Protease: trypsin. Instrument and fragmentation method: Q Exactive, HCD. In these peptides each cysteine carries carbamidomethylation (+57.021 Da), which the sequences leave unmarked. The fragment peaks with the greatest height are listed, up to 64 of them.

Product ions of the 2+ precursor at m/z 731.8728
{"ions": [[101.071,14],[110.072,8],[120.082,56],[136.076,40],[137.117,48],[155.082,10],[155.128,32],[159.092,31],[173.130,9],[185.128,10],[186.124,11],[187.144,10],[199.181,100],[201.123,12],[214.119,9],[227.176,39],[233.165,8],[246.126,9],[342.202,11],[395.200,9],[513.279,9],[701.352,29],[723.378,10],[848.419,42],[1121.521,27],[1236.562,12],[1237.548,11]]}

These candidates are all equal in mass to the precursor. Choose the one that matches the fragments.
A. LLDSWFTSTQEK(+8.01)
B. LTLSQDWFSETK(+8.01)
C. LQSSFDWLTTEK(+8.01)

A, peptide LLDSWFTSTQEK(+8.01).

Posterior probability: 99%
Peak labels: 101.071 (imm(Q)) | 120.082 (imm(F)) | 137.117 (y(1)-H2O) | 155.128 (y(1)) | 159.092 (imm(W)) | 199.181 (a(2)) | 227.176 (b(2)) | 342.202 (b(3)) | 395.200 (y(3)-NH3) | 513.279 (y(4)) | 701.352 (y(6)) | 848.419 (y(7)) | 1121.521 (y(9)) | 1236.562 (y(10))